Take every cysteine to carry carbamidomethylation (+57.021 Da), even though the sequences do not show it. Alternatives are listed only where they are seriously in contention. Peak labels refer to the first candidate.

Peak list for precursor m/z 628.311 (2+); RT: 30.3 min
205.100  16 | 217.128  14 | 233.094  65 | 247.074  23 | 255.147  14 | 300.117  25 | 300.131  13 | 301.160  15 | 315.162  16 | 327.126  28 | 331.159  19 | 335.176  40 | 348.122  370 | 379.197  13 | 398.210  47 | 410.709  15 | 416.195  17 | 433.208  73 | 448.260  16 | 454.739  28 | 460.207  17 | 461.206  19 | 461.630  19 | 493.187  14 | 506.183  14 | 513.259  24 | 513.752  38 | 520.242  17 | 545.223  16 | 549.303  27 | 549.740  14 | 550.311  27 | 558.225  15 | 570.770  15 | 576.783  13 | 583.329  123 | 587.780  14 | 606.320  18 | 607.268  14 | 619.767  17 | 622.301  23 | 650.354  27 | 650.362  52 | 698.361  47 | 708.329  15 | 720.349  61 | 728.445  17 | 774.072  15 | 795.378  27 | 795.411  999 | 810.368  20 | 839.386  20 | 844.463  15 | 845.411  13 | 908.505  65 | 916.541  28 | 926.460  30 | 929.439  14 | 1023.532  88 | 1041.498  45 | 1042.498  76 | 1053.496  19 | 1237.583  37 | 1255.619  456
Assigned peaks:
205.100,a2
233.094,b2
247.074,internal-MD
300.117,internal-PDS
348.122,b3
398.210,y7++
433.208,a4
461.206,b4
583.329,y5
698.361,y6
795.411,y7
908.505,y8
1023.532,y9
Shortlist:
1. TMDIPDSLAHR (almost certain)
Calculated mass: 1254.6027 Da
Bonds covered: 5 of 10
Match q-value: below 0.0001
Protein match: Tryptophan halogenase (CCNA_01054, A0A0H3C8I7)
Protein positions: 403-413
Observed mass: 1254.607 Da
Order taken from the database: T1-M2, S7-R11
Likely co-fragmented peptide: SKDEFTTLMGK, charge 2, m/z 628.81; its peaks: b3 331.159, y3 335.176, y4 448.260, b4 460.207, y5 549.303, b5 607.268, y6 650.354, y8 926.460, y9 1041.498, b9 1053.496

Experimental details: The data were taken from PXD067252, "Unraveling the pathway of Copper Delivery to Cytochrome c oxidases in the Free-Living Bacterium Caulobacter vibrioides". Biological source: Caulobacter vibrioides NA1000. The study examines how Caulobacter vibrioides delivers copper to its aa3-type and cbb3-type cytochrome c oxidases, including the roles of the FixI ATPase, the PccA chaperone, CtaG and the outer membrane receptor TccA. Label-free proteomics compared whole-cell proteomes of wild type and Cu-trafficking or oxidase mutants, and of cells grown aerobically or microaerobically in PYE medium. Conditions of this sample: strain: NA1000; material: whole cells. The enzyme used for digestion was trypsin. Acquired on timsTOF Pro.